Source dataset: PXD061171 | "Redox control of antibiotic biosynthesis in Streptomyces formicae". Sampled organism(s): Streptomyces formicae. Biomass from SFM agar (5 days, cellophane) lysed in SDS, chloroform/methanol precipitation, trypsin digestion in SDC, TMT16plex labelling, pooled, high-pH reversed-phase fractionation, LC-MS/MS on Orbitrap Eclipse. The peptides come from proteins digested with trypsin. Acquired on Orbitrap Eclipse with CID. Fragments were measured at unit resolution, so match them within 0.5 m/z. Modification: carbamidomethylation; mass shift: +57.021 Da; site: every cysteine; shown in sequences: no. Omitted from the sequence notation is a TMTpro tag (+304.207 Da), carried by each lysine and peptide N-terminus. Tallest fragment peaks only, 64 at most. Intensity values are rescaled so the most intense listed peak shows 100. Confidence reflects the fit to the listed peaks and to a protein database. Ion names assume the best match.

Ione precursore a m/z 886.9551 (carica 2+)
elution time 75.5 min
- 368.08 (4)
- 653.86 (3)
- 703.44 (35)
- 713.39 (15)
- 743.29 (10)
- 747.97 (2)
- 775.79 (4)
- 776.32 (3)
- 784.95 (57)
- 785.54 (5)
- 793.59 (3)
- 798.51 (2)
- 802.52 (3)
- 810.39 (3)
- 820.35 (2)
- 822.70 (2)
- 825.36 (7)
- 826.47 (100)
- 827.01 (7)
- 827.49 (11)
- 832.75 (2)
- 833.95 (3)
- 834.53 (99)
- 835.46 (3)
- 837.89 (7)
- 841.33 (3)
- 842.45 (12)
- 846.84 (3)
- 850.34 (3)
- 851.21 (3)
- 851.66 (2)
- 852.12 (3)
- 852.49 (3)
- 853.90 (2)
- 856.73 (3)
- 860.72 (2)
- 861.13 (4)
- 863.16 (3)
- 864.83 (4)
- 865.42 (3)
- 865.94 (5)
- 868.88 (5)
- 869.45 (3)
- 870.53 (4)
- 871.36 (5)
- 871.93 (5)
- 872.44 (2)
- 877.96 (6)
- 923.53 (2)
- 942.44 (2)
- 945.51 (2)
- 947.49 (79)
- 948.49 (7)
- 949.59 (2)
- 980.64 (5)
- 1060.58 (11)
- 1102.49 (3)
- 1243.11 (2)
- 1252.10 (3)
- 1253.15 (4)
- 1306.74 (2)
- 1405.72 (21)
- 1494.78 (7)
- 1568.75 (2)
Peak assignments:
- y3, 368.08
- y8, 850.34
- y9, 947.49
- y10, 1060.58
- b4, 713.39
- b5, 826.47
- b6, 923.53
- b7, 980.64
- b10, 1306.74
- b11, 1405.72
- b12, 1568.75
- y7-NH3, 776.32
- a5, 798.51
- prec-H2O++, 877.96
- y9 iso1, 948.49
Interpretation: TSGYLPGPNDVYVS
Match probability: 99%
Runners-up: none
PTMs: only the fixed ones; Chemical formula: C74[13C]7H122N16[15N]2O26; Monoisotopic mass: 1771.8953 Da; Error: +0.2 ppm; Explained intensity: 41%; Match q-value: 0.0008; Protein: Transcription termination factor Rho (rho, A0A291QGB5); Protein positions: 319-332; Organism: Streptomyces formicae; Measured neutral mass: 1771.896 Da; Cleavage: one end was not made by the enzyme; Stretches of unproven order: T1-Y4, P8-D10, V13-S14